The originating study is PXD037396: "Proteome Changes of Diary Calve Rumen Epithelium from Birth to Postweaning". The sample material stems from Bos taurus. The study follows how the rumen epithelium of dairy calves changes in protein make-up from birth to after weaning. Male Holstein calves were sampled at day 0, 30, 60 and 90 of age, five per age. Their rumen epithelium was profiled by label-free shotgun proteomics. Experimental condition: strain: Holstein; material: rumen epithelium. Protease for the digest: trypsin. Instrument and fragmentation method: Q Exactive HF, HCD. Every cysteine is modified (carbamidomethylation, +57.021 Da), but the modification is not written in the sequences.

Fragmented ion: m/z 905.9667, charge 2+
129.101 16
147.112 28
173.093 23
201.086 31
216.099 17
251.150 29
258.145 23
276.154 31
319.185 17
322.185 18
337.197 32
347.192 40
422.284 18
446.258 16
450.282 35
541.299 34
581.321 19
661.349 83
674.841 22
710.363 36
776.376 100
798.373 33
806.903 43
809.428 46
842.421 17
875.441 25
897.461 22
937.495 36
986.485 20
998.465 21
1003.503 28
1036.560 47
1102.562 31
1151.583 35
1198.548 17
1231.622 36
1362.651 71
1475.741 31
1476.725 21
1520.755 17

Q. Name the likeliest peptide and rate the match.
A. KAHLMEVQVNGGTVAEK
ID confidence: 0.90

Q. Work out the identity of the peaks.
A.
  129.101 y1-H2O
  147.112 y1
  173.093 int(AE-CO)
  201.086 int(AE)
  216.099 int(GGT)
  251.150 int(HL)
  258.145 y2-H2O
  276.154 y2
  319.185 b3-H2O
  322.185 int(AHL)
  337.197 b3
  347.192 y3
  422.284 a4
  446.258 y4
  450.282 b4
  581.321 b5
  661.349 y7
  674.841 b13-NH3(2+)
  710.363 b6
  809.428 b7
  897.461 p-NH3(2+)
  937.495 b8
  1036.560 b9

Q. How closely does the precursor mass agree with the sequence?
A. The m/z should be 905.9776 in theory, so the error is -12.1 ppm.

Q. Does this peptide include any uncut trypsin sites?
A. 1 missed, following K1.

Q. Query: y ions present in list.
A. y1, y2, y3, y4 and y7.